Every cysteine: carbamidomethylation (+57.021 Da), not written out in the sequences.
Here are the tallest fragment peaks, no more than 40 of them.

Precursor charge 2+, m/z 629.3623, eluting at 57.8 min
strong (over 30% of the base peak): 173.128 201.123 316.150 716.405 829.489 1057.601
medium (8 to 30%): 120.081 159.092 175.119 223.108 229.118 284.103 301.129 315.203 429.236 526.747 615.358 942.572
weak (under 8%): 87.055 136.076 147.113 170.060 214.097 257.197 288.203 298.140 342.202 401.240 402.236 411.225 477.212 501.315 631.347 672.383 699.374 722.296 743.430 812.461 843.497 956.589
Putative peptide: SLDLITNNVLR
Confidence: confident, 99%
Modifications: none
Molecular formula: C54H96N16O18
Mass error: +1.0 ppm
Bond coverage: 8 of 10
Annotated peaks: 87.06 = immonium N; 173.13 = a2; 175.12 = y1; 201.12 = b2; 229.12 = internal LD; 288.20 = y2; 298.14 = b3-H2O; 316.15 = b3; 342.20 = internal LDL; 401.24 = a4; 411.23 = b4-H2O; 429.24 = b4; 501.32 = y4; 615.36 = y5; 699.37 = y6-NH3; 716.41 = y6; 812.46 = y7-NH3; 829.49 = y7; 942.57 = y8; 1057.60 = y9

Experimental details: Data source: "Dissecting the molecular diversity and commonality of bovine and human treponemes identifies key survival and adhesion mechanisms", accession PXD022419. Recorded for this sample: organism: Treponema phagedenis; material: cell pellet. Proteins were digested with trypsin. The instrument was Q Exactive.